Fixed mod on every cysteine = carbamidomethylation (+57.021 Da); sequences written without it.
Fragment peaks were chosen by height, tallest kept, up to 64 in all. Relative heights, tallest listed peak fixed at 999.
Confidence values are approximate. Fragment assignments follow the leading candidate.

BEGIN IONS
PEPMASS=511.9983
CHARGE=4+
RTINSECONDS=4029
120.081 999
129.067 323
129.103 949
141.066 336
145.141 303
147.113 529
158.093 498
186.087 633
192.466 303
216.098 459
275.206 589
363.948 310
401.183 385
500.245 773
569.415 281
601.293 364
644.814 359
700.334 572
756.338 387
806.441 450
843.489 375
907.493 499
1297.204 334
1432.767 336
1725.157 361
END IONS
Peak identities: 147.113 is y1; 275.206 is y2; 806.441 is y7; 907.493 is y8; 601.293 is y10 2+; 644.814 is y11 2+; 186.087 is b2; 500.245 is b5; 129.103 is y1-H2O; 843.489 is y8-CH4SO; 700.334 is y12-NH3 2+; 158.093 is a2; 216.098 is int TN; 120.081 is F immonium
Best hit: NATNVEQSFM[Oxidation]TM[Oxidation]AAEIKK - 99%
Mods: oxidation on M10 and oxidation on M12 | Formula: C85H141N23O31S2 | Precursor error: +1.7 ppm | Bond coverage: 8 of 17 | Residues whose order the peaks leave open: N1-A2, T3-V5, E6-Q7, F9-M10, M12-I16

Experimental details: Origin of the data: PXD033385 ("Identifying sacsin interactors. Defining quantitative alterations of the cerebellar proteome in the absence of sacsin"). Species in the dataset: Homo sapiens and Mus musculus. enzyme=trypsin. The technique used to fragment the peptides was HCD.